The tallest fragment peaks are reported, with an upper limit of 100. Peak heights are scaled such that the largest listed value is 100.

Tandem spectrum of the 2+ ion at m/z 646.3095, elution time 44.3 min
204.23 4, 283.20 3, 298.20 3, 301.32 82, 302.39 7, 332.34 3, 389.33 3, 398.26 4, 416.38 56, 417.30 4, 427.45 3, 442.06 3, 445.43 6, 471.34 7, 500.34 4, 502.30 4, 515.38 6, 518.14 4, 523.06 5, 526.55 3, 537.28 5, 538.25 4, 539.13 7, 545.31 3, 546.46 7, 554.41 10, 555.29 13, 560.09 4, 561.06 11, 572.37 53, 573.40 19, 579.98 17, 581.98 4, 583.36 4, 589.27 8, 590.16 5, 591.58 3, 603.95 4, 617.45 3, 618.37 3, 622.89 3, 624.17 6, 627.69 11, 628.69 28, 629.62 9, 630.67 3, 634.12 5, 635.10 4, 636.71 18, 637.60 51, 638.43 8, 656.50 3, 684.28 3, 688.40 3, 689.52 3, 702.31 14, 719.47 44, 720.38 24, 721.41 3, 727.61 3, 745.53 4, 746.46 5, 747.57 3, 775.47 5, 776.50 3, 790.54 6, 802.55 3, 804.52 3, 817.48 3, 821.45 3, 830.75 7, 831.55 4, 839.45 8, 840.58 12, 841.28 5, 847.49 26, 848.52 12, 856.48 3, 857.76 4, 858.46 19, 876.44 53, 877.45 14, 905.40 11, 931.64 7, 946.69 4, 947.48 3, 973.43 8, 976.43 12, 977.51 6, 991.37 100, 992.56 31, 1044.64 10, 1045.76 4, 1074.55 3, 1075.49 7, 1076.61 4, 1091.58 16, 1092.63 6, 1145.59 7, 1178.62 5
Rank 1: LSDEGAFGVDPGK
Confidence in the match: 0.99
Not ruled out: none close
Chemical formula: C56H86N14O21
Calculated monoisotopic mass: 1290.6092 Da
Error: -3.7 ppm
Share of listed intensity explained: 61%
Observed mass: 1290.604 Da
Peak assignments: 204.23 (y2) | 283.20 (y3-18) | 298.20 (b3-18) | 301.32 (y3) | 398.26 (y4-18) | 416.38 (y4) | 502.30 (b5) | 515.38 (y5) | 554.41 (y6-18) | 555.29 (b6-18) | 572.37 (y6) | 637.60 (parent-18^2) | 702.31 (b7-18 or y7-17) | 719.47 (y7) | 790.54 (y8) | 847.49 (y9) | 848.52 (y9 13C) | 858.46 (b9-18) | 876.44 (b9) | 877.45 (b9 13C) | 973.43 (b10-18) | 976.43 (y10) | 977.51 (y10 13C) | 991.37 (b10) | 992.56 (b10 13C) | 1074.55 (y11-17) | 1091.58 (y11) | 1092.63 (y11 13C) | 1145.59 (b12) | 1178.62 (y12)

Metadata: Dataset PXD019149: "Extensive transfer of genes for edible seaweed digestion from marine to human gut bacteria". Source species: Bacteroides thetaiotaomicron. Recorded for this sample: strain: 3731. For digestion, trypsin was used. These are CID spectra acquired on LTQ Orbitrap Classic. Low-resolution MS/MS; allow 0.5 m/z on fragment masses.